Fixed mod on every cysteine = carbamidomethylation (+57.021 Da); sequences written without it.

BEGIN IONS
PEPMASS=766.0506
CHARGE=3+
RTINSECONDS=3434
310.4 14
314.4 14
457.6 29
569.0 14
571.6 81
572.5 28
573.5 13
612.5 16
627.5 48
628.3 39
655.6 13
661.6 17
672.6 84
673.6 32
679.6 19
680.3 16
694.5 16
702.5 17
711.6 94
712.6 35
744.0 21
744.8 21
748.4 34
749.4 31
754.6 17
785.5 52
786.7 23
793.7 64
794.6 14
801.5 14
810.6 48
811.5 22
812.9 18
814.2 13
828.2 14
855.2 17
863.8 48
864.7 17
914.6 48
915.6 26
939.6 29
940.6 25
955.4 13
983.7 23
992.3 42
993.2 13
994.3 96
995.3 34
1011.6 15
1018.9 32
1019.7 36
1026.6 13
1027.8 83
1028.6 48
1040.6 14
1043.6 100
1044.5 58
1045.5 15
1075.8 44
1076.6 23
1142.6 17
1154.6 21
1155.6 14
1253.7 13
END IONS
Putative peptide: IEAPSNVVETNVEELTNFYK (confidence 99%)
Mods: none | Molecular formula: C102H158N24O36 | Theoretical neutral mass: 2295.1271 Da | Precursor error: +1.3 ppm | Bond coverage: 16 of 19 | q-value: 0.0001 | From protein: Pyruvate dehydrogenase E1 component subunit alpha (CHLRE_07g337650v5, A0A2K3DKC3) | Observed mass: 2295.130 Da
Marked peaks: 310.4 -> y2+ | 457.6 -> y3+ | 571.6 -> y4+ | 672.6 -> y5+ | 785.5 -> y6+ | 914.6 -> y7+ | 1043.6 -> y8+ | 1142.6 -> y9+ | 679.6 -> y11++ | 744.0 -> y12++ | 793.7 -> y13++ | 992.3 -> y17++ | 1027.8 -> y18++ | 314.4 -> b3+ | 612.5 -> b6+ | 711.6 -> b7+ | 810.6 -> b8+ | 939.6 -> b9+ | 1040.6 -> b10+ | 1154.6 -> b11+ | 1253.7 -> b12+ | 627.5 -> b12++ | 812.9 -> b15++ | 863.8 -> b16++ | 994.3 -> b18++ | 1075.8 -> b19++ | 1026.6 -> y8-NH3+ | 694.5 -> b7-NH3+ | 569.0 -> b11-H2O++ | 572.5 -> y4+ 13C | 673.6 -> y5+ 13C | 712.6 -> b7+ 13C | 786.7 -> y6+ 13C | 811.5 -> b8+ 13C | 915.6 -> y7+ 13C | 1044.5 -> y8+ 13C | 1155.6 -> b11+ 13C

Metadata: Species: Chlamydomonas reinhardtii. Experimental condition: run type: fraction series; material: whole cells; fraction: 50. Digestion: trypsin. Fragmentation type: CID. Fragment m/z values are accurate only to about 0.5.